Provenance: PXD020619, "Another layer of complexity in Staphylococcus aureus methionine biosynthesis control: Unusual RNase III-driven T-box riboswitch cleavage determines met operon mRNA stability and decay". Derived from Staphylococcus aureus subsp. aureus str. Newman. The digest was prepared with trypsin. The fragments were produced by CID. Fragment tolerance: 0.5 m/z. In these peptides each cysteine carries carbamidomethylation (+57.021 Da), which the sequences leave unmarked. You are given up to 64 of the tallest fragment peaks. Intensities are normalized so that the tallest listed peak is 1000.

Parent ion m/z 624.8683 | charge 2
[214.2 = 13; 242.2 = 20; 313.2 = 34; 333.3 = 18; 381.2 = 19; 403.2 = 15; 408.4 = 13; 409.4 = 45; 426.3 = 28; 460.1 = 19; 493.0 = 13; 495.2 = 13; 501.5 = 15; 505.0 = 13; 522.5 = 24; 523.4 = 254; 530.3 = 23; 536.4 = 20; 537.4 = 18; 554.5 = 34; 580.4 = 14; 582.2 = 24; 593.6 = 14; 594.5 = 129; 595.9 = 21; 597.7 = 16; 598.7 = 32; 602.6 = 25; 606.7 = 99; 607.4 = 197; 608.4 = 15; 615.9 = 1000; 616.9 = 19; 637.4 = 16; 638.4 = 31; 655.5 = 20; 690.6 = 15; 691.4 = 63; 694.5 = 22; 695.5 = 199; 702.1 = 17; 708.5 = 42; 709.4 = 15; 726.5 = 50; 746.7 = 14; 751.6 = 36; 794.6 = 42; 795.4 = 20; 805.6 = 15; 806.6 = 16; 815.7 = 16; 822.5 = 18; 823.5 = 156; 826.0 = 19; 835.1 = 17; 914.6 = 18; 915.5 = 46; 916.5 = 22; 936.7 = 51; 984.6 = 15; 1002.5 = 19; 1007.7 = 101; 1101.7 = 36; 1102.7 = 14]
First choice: QIALQTAPQIR(+10)
Est. probability: 0.99
Formula: C48[13C]6H95N13[15N]4O16
Calculated monoisotopic mass: 1247.7225 Da
Matched intensity: 61%
Protein: TelA-like protein SAV1406 (SAV1406, P60107)
Protein positions: 232-242
Species: Staphylococcus aureus
Stretches of unproven order: Q1-I2, L4-Q5, P8-R11
Assigned peaks: y4 = 523.4; y5 = 594.5; y6 = 695.5; y8 = 936.7; y9 = 1007.7; b3 = 313.2; b5 = 554.5; b7 = 726.5; b5-18 = 536.4; b6-17 = 638.4; b7-18 = 708.5; y7 or b8 = 823.5; precursor-18(2+) = 615.9